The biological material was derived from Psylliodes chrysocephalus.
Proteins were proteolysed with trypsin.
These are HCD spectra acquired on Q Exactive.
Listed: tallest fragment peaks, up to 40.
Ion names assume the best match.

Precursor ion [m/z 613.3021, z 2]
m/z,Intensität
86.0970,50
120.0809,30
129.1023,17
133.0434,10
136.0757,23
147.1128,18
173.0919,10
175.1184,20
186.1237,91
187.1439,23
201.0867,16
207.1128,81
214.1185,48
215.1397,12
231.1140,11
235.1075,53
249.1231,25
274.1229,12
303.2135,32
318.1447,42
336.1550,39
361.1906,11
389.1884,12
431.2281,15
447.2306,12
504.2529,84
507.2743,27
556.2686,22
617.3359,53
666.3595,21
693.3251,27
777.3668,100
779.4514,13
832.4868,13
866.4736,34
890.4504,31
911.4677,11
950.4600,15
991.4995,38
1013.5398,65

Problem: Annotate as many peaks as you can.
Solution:
| m/z | ion |
|---|---|
| 175.1184 | y1 |
| 447.2306 | y4 |
| 504.2529 | y5 |
| 617.3359 | y6 |
| 777.3668 | y7 |
| 389.1884 | y7 2+ |
| 890.4504 | y8 |
| 991.4995 | y9 |
| 235.1075 | b2 |
| 336.1550 | b3 |
| 318.1447 | b3-H2O |
| 431.2281 | b4-H2O |
| 207.1128 | a2 |
| 187.1439 | TL-CO internal |
| 215.1397 | TL internal |
| 231.1140 | FT-H2O internal |
| 249.1231 | FT internal |
| 274.1229 | LC[Carbamidomethyl] internal |
| 86.0970 | imm L/I |
| 120.0809 | imm F |
| 133.0434 | imm C(cam) |

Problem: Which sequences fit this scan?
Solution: SFTLC[Carbamidomethyl]IGSNAR, 99%

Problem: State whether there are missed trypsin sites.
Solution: It has none.

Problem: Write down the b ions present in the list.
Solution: b2 and b3.

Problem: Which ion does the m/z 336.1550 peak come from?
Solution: m/z: 336.1550 | Ion: b3 | Description: the first 3 residues (SFT), charge 1+